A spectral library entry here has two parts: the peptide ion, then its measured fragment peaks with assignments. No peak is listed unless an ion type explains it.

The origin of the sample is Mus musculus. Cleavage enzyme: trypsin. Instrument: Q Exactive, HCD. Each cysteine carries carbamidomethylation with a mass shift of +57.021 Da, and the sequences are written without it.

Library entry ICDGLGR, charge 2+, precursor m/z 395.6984
86.097 [100] [Imm-L/I]
112.088 [1] [Imm-R-NH3]
133.043 [12] [Imm-C(cam)]
143.118 [2] [int. GL-CO]
158.092 [2] [y(1)-NH3]
171.113 [2] [int. GL]
175.119 [13] [y(1)]
228.134 [1] [int. GLG]
246.127 [3] [a(2)]
274.123 [3] [b(2)]
339.156 [2] [y(6)(2+)]
402.246 [7] [y(4)]
517.273 [18] [y(5)]
677.303 [17] [y(6)]
Probability: 85%